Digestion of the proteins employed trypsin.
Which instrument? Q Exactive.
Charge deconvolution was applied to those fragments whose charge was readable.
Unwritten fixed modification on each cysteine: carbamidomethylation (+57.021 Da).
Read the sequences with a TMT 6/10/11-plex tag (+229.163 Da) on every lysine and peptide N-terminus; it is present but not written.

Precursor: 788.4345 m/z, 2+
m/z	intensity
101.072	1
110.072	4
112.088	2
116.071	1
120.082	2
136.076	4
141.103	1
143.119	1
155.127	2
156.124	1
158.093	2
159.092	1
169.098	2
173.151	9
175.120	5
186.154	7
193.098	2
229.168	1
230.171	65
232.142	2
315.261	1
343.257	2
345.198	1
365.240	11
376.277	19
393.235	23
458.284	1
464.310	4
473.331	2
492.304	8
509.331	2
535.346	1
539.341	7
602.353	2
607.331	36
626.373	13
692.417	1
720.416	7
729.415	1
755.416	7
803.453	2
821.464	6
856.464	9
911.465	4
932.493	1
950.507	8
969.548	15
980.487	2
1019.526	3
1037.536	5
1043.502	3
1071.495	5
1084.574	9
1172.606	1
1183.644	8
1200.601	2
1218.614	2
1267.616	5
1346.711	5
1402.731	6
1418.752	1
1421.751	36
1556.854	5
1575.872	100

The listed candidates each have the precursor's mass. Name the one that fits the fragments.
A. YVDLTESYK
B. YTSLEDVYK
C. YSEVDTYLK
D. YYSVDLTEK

A, i.e. YVDLTESYK. How many b and y ions does each candidate match? 16 for A, 6 for B, 4 for C and 4 for D.

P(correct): 99%
Explained peaks:
136.076	imm(Y)
230.171	intact tag
365.240	a1
376.277	y1
393.235	b1
464.310	a2
492.304	b2
539.341	y2
607.331	b3
626.373	y3
692.417	a4
720.416	b4
755.416	y4
803.453	b5-18
821.464	b5
856.464	y5
932.493	b6-18
950.507	b6
969.548	y6
1019.526	b7-18
1037.536	b7
1084.574	y7
1172.606	a8
1183.644	y8
1200.601	b8
1575.872	precursor